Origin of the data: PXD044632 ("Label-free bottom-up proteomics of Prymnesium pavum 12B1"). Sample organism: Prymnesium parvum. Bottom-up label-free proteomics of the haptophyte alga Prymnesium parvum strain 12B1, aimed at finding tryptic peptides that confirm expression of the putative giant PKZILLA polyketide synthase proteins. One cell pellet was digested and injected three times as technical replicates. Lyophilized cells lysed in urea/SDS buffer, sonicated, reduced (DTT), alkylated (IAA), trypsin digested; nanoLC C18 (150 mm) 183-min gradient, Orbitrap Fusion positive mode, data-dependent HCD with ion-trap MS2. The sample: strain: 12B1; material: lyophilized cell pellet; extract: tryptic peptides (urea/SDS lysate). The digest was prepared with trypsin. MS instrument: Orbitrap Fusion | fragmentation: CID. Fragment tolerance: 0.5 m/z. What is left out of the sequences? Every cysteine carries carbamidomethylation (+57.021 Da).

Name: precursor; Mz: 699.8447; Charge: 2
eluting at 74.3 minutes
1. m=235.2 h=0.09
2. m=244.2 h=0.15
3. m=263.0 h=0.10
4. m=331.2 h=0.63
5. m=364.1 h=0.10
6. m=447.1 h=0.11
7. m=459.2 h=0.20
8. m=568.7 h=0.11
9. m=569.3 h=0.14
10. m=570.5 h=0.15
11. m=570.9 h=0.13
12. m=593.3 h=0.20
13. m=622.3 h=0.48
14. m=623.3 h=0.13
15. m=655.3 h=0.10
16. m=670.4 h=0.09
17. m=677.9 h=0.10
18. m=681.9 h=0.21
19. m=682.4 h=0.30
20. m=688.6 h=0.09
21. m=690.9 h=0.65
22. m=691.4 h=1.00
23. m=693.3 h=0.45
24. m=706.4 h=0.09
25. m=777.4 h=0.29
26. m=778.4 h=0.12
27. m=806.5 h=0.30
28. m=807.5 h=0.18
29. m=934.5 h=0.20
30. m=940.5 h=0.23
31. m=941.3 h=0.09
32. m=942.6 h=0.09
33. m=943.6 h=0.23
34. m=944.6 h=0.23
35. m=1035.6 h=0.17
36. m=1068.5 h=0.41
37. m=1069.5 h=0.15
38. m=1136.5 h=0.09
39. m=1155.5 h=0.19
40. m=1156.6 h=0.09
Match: DFTTQLAYQSPK (confidence 0.99)
Chemical formula: C63H95N15O21
Calculated monoisotopic mass: 1397.6827 Da
Explained intensity: 66%
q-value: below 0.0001
Taxon: Prymnesium parvum
Residues the ladder does not order: D1-F2, P11-K12
Explained peaks:
235.2  a2
244.2  y2
263.0  b2
331.2  y3
364.1  b3
447.1  b4-H2O
459.2  y4
593.3  b5
622.3  y5
623.3  y5 isotope
690.9  p-H2O 2+
693.3  y6
706.4  b6
777.4  b7
778.4  b7 isotope
806.5  y7
807.5  y7 isotope
934.5  y8
940.5  b8
941.3  b8 isotope
1035.6  y9
1068.5  b9
1069.5  b9 isotope
1136.5  y10
1155.5  b10
1156.6  b10 isotope